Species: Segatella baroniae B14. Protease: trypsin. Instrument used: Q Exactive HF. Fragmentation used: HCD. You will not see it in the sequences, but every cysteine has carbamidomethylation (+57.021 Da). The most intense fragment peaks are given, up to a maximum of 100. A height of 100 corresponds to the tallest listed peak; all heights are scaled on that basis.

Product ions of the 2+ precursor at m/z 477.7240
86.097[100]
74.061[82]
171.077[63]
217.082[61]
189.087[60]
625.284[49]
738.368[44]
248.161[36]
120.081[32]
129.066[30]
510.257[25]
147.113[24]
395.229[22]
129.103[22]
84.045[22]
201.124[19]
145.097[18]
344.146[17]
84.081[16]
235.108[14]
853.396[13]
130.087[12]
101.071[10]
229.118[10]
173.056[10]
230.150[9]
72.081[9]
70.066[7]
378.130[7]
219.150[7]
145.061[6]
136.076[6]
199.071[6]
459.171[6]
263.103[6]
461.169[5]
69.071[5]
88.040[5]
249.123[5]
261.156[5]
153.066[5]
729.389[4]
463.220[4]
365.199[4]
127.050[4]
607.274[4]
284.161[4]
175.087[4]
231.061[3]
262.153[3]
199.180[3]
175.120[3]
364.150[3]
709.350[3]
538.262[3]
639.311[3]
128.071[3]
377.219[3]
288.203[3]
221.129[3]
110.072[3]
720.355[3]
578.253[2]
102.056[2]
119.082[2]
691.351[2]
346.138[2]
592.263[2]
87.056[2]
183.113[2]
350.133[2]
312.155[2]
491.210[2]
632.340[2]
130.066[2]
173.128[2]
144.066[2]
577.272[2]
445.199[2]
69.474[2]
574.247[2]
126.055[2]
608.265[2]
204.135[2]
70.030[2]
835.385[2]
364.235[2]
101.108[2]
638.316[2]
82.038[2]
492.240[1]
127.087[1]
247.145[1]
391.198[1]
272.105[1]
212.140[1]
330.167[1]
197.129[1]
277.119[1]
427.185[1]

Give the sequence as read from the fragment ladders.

The precursor is at m/z 477.7240, its charge is 2+, and its neutral mass is 953.433 Da.

y series, C-terminal residue first, counted from water plus a proton (19.018):
y1 147.113: +128.095 = K
y2 248.161: +101.048 = T
y3 395.229: +147.068 = F
y4 510.257: +115.028 = D
y5 625.284: +115.027 = D
y6 738.368: +113.084 = L/I
y7 853.396: +115.028 = D
Subtracting the last y ion from MH+: 101.04 = T

From the N-terminus, the b series, with one proton (1.007) as its origin:
b2 217.082: +216.075 = a gap consistent with D + T, or E + S
b3 330.167: +113.085 = L/I

Calculated mass 953.434 Da; matched peptide TDIDDFTK. Note that the steps do not separate L from I.

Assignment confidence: near certain
Interpreted peaks: imm(L/I) at 86.097 | a1 at 74.061 | b2 at 217.082 | a2 at 189.087 | y5 at 625.284 | y6 at 738.368 | y2 at 248.161 | imm(F) at 120.081 | y4 at 510.257 | y1 at 147.113 | y3 at 395.229 | y1-H2O at 129.103 | int DI-CO at 201.124 | int DID at 344.146 | imm(K-NH3) at 84.081 | int DF-CO at 235.108 | y7 at 853.396 | y1-NH3 at 130.087 | int DI at 229.118 | y2-H2O at 230.150 | int DDF at 378.130 | b2-H2O at 199.071 | int DIDD at 459.171 | int DF at 263.103 | imm(D) at 88.040 | int FT at 249.123 | y5-H2O at 607.274 | int DD at 231.061 | int DFT at 364.150 | y3-H2O at 377.219 | int FT-CO at 221.129 | y6-H2O at 720.355 | int DFT-H2O at 346.138 | b3-H2O at 312.155 | y7-H2O at 835.385 | imm(K) at 101.108 | b3 at 330.167 | b4-H2O at 427.185